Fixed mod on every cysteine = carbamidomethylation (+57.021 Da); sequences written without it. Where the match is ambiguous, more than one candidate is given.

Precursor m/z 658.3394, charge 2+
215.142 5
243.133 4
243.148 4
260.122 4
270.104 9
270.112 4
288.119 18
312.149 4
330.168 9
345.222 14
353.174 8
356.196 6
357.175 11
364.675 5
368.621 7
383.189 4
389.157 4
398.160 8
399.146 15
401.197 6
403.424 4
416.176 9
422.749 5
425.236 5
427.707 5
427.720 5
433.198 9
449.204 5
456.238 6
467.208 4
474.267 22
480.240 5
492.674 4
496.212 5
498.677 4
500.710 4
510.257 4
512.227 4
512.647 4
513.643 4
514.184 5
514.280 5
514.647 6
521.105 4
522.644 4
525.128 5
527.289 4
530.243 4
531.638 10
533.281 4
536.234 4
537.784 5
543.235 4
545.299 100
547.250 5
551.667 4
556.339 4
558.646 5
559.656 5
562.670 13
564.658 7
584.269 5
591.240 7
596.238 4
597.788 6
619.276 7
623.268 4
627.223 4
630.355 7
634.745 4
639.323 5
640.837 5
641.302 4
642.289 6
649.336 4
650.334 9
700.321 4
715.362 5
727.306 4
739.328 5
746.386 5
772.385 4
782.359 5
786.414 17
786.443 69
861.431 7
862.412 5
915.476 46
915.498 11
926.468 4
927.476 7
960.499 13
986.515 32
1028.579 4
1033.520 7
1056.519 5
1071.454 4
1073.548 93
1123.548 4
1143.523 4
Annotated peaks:
  345.222 y3
  474.267 y4
  545.299 y5
  786.443 y7
  915.498 y8
  986.515 y9
  1073.548 y10
  243.133 b2
  330.168 b3
  401.197 b4
  530.243 b5
  527.289 y5-H2O
  1056.519 y10-NH3
  312.149 b3-H2O
  383.189 b4-H2O
  512.227 b5-H2O
  1123.548 b11-H2O
  215.142 a2
  649.336 p-H2O(2+)
  288.119 internal ESA
  416.176 internal SAEQ
Match: LESAEQLAEAVR
Confidence: confident, 99%
Mods: none | Backbone bonds with an ion: 7 of 11 | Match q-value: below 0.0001 | Source protein: eEF1A lysine and N-terminal methyltransferase (METTL13, A5PK19) | Organism: Bos taurus | Precursor neutral mass: 1314.664 Da | Order taken from the database: L1-E2, Q6-L7, A10-R12

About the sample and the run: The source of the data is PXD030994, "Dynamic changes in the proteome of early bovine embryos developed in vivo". organism=Bos taurus. Experimental condition: strain: Holstein (donor dams); material: pooled embryos; setting: developed in vivo; time: blastocyst. Protein digestion was performed with trypsin. MS used: timsTOF Pro.